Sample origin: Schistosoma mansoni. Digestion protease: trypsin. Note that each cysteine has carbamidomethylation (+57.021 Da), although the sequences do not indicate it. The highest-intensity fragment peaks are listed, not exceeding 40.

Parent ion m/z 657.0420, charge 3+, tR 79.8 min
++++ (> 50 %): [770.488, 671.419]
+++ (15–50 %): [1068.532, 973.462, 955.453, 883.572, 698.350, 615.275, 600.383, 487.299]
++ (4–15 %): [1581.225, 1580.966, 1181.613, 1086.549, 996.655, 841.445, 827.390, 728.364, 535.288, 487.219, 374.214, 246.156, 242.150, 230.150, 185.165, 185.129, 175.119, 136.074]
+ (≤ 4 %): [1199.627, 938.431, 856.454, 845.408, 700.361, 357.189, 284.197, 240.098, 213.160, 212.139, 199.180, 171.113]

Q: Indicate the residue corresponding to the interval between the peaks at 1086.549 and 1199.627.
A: Gap 113.078: leucine or isoleucine (L/I), residue mass 113.084.

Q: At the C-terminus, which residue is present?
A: Arginine (R).

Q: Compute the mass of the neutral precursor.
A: Taking the proton mass 1.00728 off the m/z and then multiplying by 3 gives 1968.104 Da.

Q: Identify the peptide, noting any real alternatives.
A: ETKPPYEQLLVALLQAR, high

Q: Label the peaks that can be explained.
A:
ion	m/z
y6	671.419
y7	770.488
y8	883.572
y5	600.383
y4	487.299
b8-H2O	955.453
b9-H2O	1068.532
b6-H2O	698.350
b8	973.462
internal PPYEQ	615.275
y3	374.214
y9	996.655
b9	1086.549
y1	175.119
internal PPYEQL	728.364
b7-H2O	827.390
internal PPYE	487.219
imm. Y	136.074
internal LV-CO	185.165
b5-H2O	535.288
y2	246.156
b10-H2O	1181.613
internal QL	242.150
internal TK	230.150
internal AL	185.129
b10	1199.627
internal VA	171.113
y3-NH3	357.189
internal LV	213.160
b7	845.408
internal LVA	284.197
internal TK-H2O	212.139

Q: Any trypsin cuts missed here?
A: It has none.